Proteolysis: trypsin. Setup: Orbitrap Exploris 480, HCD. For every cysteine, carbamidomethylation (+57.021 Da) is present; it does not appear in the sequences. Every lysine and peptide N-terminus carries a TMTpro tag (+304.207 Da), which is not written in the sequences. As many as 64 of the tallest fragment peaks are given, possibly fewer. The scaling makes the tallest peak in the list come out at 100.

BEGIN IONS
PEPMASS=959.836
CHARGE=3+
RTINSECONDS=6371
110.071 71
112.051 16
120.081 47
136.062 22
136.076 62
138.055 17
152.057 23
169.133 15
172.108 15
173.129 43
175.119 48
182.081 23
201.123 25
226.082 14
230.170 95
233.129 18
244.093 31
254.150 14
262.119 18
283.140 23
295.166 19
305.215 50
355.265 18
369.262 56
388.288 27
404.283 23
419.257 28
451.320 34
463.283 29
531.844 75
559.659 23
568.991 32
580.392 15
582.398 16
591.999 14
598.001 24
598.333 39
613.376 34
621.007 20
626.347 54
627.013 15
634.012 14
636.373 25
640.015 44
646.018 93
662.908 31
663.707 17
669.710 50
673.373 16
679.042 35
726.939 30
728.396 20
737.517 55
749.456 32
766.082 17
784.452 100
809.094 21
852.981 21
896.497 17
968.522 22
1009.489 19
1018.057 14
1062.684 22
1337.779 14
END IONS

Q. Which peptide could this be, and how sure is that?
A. KPLDYVQDHSSGVFNEASLY
Est. probability: 99%

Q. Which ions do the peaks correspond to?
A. 784.45 b8^2; 531.84 b4^2; 110.07 H immonium; 136.08 Y immonium; 369.26 b1^2; 737.52 b1; 305.22 intact tag; 120.08 F immonium; 613.38 b5^2; 662.91 b6^2; 726.94 b7^2; 182.08 y1; 1062.68 b4; 968.52 b12^2; 852.98 b9^2; 295.17 y2; 896.50 b10^2; 1018.06 b13^2

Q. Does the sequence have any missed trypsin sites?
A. No missed cleavages.

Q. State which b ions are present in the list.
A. b1, b4, b5, b6, b7, b8, b9, b10, b12 and b13.

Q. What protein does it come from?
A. Isoform 2 of Sorbin and SH3 domain-containing protein 2 (SORBS2, O94875-2), residues 306 to 325 (not unique: other genes encoding it, 4).